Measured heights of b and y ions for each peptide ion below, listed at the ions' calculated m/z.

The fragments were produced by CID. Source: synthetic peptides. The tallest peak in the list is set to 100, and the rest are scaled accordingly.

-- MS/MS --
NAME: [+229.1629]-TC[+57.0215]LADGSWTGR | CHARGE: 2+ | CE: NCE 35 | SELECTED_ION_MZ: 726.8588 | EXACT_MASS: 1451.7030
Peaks
• 232.140 [5] = y2
• 303.653 [20] = y5 2+
• 331.218 [48] = b1
• 332.164 [8] = y6 2+
• 333.188 [12] = y3
• 389.678 [3] = y7 2+
• 425.196 [1] = y8 2+
• 481.738 [4] = y9 2+
• 491.249 [25] = b2
• 519.267 [24] = y4
• 561.753 [5] = y10 2+
• 604.333 [31] = b3
• 606.299 [40] = y5
• 663.321 [79] = y6
• 675.370 [20] = b4
• 778.348 [28] = y7
• 790.397 [84] = b5
• 847.418 [60] = b6
• 849.385 [44] = y8
• 934.450 [100] = b7
• 962.469 [51] = y9
• 1120.529 [33] = b8
• 1122.500 [87] = y10
• 1221.577 [25] = b9
• 1278.599 [49] = b10

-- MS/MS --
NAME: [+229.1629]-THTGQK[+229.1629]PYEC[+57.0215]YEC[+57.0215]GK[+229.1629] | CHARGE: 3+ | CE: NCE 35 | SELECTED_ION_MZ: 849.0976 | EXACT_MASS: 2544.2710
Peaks
• 313.677 [5] = b4 2+
• 331.218 [14] = b1
• 376.276 [11] = y1
• 377.706 [2] = b5 2+
• 433.297 [19] = y2
• 443.221 [1] = y5 2+
• 468.277 [16] = b2
• 523.236 [2] = y6 2+
• 556.335 [83] = b6 2+
• 569.324 [13] = b3
• 587.757 [21] = y7 2+
• 593.328 [58] = y3
• 604.861 [8] = b7 2+
• 626.346 [7] = b4
• 686.393 [31] = b8 2+
• 717.815 [10] = y9 2+
• 722.370 [36] = y4
• 750.914 [100] = b9 2+
• 754.405 [25] = b5
• 830.930 [33] = b10 2+
• 885.434 [40] = y5
• 896.444 [41] = y10 2+
• 912.461 [30] = b11 2+
• 960.473 [9] = y11 2+
• 976.982 [58] = b12 2+
• 988.984 [76] = y12 2+
• 1039.508 [84] = y13 2+
• 1045.464 [63] = y6
• 1056.998 [7] = b13 2+
• 1085.509 [17] = b14 2+
• 1108.037 [79] = y14 2+
• 1111.662 [21] = b6
• 1174.507 [25] = y7
• 1337.570 [7] = y8
• 1371.779 [1] = b8
• 1434.623 [71] = y9
• 1500.821 [2] = b9

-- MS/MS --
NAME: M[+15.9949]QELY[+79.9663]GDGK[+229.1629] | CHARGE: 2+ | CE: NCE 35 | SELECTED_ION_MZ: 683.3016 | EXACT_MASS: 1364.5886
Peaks
• 276.101 [23] = b2
• 376.276 [14] = y1
• 405.144 [41] = b3
• 424.691 [1] = y5 2+
• 433.297 [58] = y2
• 481.233 [6] = y6 2+
• 518.228 [24] = b4
• 545.755 [4] = y7 2+
• 548.324 [14] = y3
• 605.346 [100] = y4
• 609.784 [5] = y8 2+
• 761.258 [43] = b5
• 818.279 [5] = b6
• 848.375 [75] = y5
• 933.306 [22] = b7
• 961.459 [74] = y6
• 990.327 [6] = b8
• 1090.502 [6] = y7

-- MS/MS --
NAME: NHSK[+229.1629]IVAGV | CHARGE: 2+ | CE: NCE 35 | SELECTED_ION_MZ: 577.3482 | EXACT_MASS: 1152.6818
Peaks
• 246.145 [2] = y3
• 252.109 [11] = b2
• 339.141 [4] = b3
• 345.213 [3] = y4
• 348.703 [9] = b4 2+
• 405.245 [36] = b5 2+
• 454.779 [96] = b6 2+
• 458.297 [7] = y5
• 490.298 [100] = b7 2+
• 518.809 [46] = b8 2+
• 520.327 [11] = y8 2+
• 696.399 [8] = b4
• 809.483 [6] = b5
• 815.555 [7] = y6
• 902.587 [18] = y7
• 908.552 [2] = b6

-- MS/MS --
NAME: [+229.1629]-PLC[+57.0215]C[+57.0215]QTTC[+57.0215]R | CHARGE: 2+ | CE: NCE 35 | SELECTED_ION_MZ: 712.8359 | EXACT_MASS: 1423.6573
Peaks
• 269.126 [6] = y4 2+
• 327.223 [8] = b1
• 333.155 [6] = y5 2+
• 335.150 [17] = y2
• 413.171 [11] = y6 2+
• 436.197 [19] = y3
• 440.307 [67] = b2
• 493.186 [11] = y7 2+
• 537.245 [69] = y4
• 549.728 [11] = y8 2+
• 600.338 [64] = b3
• 665.304 [64] = y5
• 760.368 [33] = b4
• 825.334 [61] = y6
• 888.427 [81] = b5
• 985.365 [100] = y7
• 989.475 [97] = b6
• 1090.522 [64] = b7
• 1098.449 [44] = y8
• 1250.553 [44] = b8

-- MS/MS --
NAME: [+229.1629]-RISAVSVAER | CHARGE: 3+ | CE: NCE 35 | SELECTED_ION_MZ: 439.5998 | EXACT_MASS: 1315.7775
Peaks
• 175.119 [24] = y1
• 193.639 [4] = b1 2+
• 250.181 [1] = b2 2+
• 293.697 [5] = b3 2+
• 304.162 [2] = y2
• 329.216 [11] = b4 2+
• 375.199 [19] = y3
• 378.750 [8] = b5 2+
• 386.271 [2] = b1
• 422.266 [22] = b6 2+
• 471.800 [37] = b7 2+
• 474.267 [13] = y4
• 507.319 [62] = b8 2+
• 561.299 [41] = y5
• 571.840 [100] = b9 2+
• 657.424 [3] = b4
• 660.367 [10] = y6
• 731.405 [3] = y7
• 756.493 [2] = b5
• 818.437 [3] = y8
• 843.525 [4] = b6
• 931.521 [2] = y9
• 942.593 [2] = b7
• 1013.630 [1] = b8

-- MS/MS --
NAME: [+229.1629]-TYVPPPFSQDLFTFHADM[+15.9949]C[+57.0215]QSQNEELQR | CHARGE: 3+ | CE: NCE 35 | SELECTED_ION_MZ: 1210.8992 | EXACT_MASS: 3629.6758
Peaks
• 416.262 [3] = y3
• 494.281 [26] = b2
• 545.304 [6] = y4
• 566.273 [3] = y9 2+
• 593.350 [77] = b3
• 674.347 [3] = y5
• 690.402 [3] = b4
• 787.455 [3] = b5
• 788.390 [6] = y6
• 881.368 [13] = y14 2+
• 916.448 [3] = y7
• 954.902 [10] = y15 2+
• 1003.480 [10] = y8
• 1004.014 [10] = b15 2+
• 1005.426 [10] = y16 2+
• 1031.576 [10] = b7
• 1039.533 [19] = b16 2+
• 1078.960 [6] = y17 2+
• 1097.046 [29] = b17 2+
• 1118.608 [6] = b8
• 1131.539 [6] = y9
• 1135.502 [13] = y18 2+
• 1170.564 [6] = b18 2+
• 1193.015 [16] = y19 2+
• 1246.667 [3] = b9
• 1291.570 [6] = y10
• 1300.561 [3] = y21 2+
• 1314.609 [6] = b20 2+
• 1358.125 [3] = b21 2+
• 1361.694 [19] = b10
• 1422.154 [3] = b22 2+
• 1422.621 [13] = y23 2+
• 1438.605 [16] = y11
• 1471.148 [6] = y24 2+
• 1474.778 [6] = b11
• 1479.175 [10] = b23 2+
• 1519.674 [100] = y25 2+
• 1543.697 [10] = b24 2+
• 1553.632 [10] = y12
• 1621.846 [6] = b12
• 1624.669 [13] = y13
• 1664.760 [3] = b26 2+
• 1761.728 [6] = y14
• 1869.962 [3] = b14
• 1908.796 [3] = y15

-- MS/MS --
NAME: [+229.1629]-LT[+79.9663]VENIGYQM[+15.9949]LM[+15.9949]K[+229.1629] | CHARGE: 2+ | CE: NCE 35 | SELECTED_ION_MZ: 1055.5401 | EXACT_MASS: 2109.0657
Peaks
• 343.254 [19] = b1
• 376.276 [42] = y1
• 523.311 [18] = y2
• 524.268 [38] = b2
• 537.780 [1] = y6 2+
• 566.291 [3] = y7 2+
• 623.337 [33] = b3
• 636.395 [15] = y3
• 679.854 [6] = y9 2+
• 744.375 [7] = y10 2+
• 752.379 [67] = b4
• 783.431 [23] = y4
• 793.910 [3] = y11 2+
• 866.422 [57] = b5
• 884.417 [7] = y12 2+
• 911.489 [19] = y5
• 979.506 [100] = b6
• 1036.528 [24] = b7
• 1074.552 [13] = y6
• 1131.574 [88] = y7
• 1199.591 [17] = b8
• 1244.658 [24] = y8
• 1327.650 [16] = b9
• 1358.701 [48] = y9
• 1474.685 [7] = b10
• 1487.744 [67] = y10
• 1586.812 [55] = y11
• 1587.769 [68] = b11
• 1734.805 [14] = b12
• 1767.826 [6] = y12